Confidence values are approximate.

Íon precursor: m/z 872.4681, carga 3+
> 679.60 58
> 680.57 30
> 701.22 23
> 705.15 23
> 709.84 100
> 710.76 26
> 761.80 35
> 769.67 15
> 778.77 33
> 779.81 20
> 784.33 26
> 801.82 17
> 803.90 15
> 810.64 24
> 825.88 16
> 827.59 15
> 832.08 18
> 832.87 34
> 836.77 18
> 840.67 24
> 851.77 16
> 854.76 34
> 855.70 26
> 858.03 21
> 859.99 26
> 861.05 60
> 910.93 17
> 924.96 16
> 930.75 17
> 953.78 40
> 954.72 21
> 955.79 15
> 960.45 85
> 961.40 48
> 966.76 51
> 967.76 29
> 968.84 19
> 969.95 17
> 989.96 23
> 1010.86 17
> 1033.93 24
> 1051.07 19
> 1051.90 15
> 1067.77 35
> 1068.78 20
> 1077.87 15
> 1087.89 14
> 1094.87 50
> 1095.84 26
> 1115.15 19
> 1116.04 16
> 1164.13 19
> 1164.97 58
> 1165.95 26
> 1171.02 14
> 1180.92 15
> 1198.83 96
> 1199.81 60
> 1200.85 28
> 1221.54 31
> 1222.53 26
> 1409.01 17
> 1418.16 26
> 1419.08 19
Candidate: AVGGGGLDAAALGGMPLLQSTVYEVLR [fairly high]
PTMs: none
Formula: C115H191N31O36S
Precursor error: +1.4 ppm
Share of listed intensity explained: 50%
Bond coverage: 13 of 26
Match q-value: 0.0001
Protein: etheroleic acid synthase (CYP74K3, D8S631)
Neutral mass: 2614.382 Da
Fragment matches:
  679.60 y5
  778.77 y6
  966.76 y8
  1094.87 y9
  1418.16 y12
  709.84 y12 2+
  803.90 y14 2+
  832.08 y15 2+
  769.67 b10
  840.67 b11
  953.78 b12
  1067.77 b14
  1198.83 b15
  1409.01 b17
  705.15 b17 2+
  761.80 b18 2+
  825.88 b19 2+
  1164.97 b25 2+
  1221.54 b26 2+
  779.81 y6 M+1
  954.72 b12 M+1
  967.76 y8 M+1
  1068.78 b14 M+1
  1095.84 y9 M+1
  1199.81 b15 M+1
  1419.08 y12 M+1

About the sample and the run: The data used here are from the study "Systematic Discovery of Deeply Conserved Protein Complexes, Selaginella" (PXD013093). The sample originates from Selaginella moellendorffii. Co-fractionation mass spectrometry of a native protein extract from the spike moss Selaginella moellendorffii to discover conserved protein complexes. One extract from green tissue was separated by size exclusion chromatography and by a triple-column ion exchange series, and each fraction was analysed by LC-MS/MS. Sample conditions: run type: fraction series; material: green tissue; extract: native protein extract, size exclusion chromatography; fraction: SEC fraction 26. Protease: trypsin. What were the spectra measured on? Orbitrap Fusion Lumos. Fragment m/z values are accurate only to about 0.5.